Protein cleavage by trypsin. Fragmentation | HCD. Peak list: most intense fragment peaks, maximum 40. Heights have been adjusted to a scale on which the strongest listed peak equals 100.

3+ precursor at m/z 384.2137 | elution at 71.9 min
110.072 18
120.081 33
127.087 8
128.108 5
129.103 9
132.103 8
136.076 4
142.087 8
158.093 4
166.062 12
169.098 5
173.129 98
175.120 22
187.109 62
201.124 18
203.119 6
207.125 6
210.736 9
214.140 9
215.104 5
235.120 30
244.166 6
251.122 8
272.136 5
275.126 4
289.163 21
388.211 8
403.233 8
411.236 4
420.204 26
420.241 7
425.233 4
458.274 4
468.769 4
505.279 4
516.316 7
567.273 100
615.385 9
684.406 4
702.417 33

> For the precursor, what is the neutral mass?
1149.619 Da, the result of (m/z minus 1.00728) times 3.

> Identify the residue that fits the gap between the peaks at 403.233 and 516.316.
The interval measures 113.083 and matches leucine or isoleucine (L/I), residue mass 113.084.

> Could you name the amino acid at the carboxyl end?
Arginine, symbol R.

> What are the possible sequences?
DVPHSVIIDR, secure

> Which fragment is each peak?
ion	m/z
a2	187.109
y6	702.417
y1	175.120
imm(H)	110.072
y5	615.385
y3	403.233
y4	516.316
y7²⁺	420.241
y2-H2O	272.136
b2	215.104
y1-NH3	158.093
y6-H2O	684.406
y7-H2O²⁺	411.236
y8²⁺	468.769